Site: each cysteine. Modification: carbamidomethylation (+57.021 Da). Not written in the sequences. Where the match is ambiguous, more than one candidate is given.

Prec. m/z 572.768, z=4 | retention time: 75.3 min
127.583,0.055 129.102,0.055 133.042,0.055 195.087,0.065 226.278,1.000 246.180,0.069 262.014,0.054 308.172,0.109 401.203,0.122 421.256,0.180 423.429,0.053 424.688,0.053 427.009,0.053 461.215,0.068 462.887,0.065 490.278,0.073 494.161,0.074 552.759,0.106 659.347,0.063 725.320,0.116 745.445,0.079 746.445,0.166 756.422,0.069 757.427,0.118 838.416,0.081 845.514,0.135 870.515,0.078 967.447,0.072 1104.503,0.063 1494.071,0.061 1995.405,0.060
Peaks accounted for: 461.215 y4, 725.320 y6, 838.416 y7, 967.447 y8, 1104.503 y9, 552.759 y9++, 195.087 b2, 308.172 b3, 421.256 b4, 129.102 y1-H2O, 133.042 C(cam) immonium
ID: HGLICM(+15.99)EDLVHEIYTCGPK
Chance of being right: 0.90
Chemical formula: C98H154N26O31S3 | Intensity explained: 28% | Cleavages seen: 8 of 18 | Source protein: 60S ribosomal protein L7 (CHLRE_12g537800v5, A0A2K3D598) | Position in protein: 173-191 | Order not shown by the fragments: H1-G2, C5-V10, Y14-T15, C16-K19

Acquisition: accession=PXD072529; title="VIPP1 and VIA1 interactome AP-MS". The study covers Synechocystis sp. PCC 6803 and Chlamydomonas reinhardtii. The study identifies interaction partners of the chloroplast protein VIA1 and the thylakoid remodelling factor VIPP1, using FLAG and anti-VIPP1 co-immunoprecipitation with mass spectrometry in Chlamydomonas reinhardtii under standard and high light, in wild type and via1 backgrounds, with bead-only or untagged controls. A FLAG IP of a tagged VIA1 ortholog in Synechocystis sp. PCC 6803 tests conservation. Experimental condition: extract: co-immunoprecipitation eluate, in-gel trypsin digest. Protease used: trypsin. Spectra were acquired by HCD fragmentation.